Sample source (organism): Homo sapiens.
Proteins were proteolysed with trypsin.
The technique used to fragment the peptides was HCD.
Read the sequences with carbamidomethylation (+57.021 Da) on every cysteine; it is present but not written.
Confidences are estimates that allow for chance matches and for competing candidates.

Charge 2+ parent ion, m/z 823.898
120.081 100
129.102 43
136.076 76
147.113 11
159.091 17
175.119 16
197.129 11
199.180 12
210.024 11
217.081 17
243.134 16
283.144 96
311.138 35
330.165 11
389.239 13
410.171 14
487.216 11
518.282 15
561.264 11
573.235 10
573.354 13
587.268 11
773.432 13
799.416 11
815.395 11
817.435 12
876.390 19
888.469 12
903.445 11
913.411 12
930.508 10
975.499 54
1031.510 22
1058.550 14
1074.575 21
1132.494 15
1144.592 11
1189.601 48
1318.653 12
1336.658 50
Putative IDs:
- YFFN[Deamidated]VSDEAALLEK (confidence 0.99)
Mods: deamidation on N4
Monoisotopic mass: 1645.7876 Da
Explained intensity: 70%
Cleavages seen: 9 of 13
Source protein: Integrin alpha-2 (ITGA2, P17301)
Protein positions: 340-353
Measured neutral mass: 1645.781 Da
Order taken from the database: Y1-F2, E8-A9, A10-L11, L12-E13
Peaks accounted for:
120.081 100 Imm-F
129.102 43 y1-H2O
136.076 76 Imm-Y
147.113 11 y1
159.091 17 none
175.119 16 none
197.129 11 none
199.180 12 none
210.024 11 none
217.081 17 none
243.134 16 int LE
283.144 96 a2
311.138 35 b2
330.165 11 none
389.239 13 y3
410.171 14 int FFN[Deamidated]
487.216 11 none
518.282 15 none
561.264 11 none
573.235 10 b4
573.354 13 y5
587.268 11 none
773.432 13 y7
799.416 11 none
815.395 11 precursor-NH3²⁺
817.435 12 none
876.390 19 none
888.469 12 y8
903.445 11 none
913.411 12 none
930.508 10 none
975.499 54 y9
1031.510 22 none
1058.550 14 none
1074.575 21 y10
1132.494 15 none
1144.592 11 none
1189.601 48 y11
1318.653 12 y12-H2O
1336.658 50 y12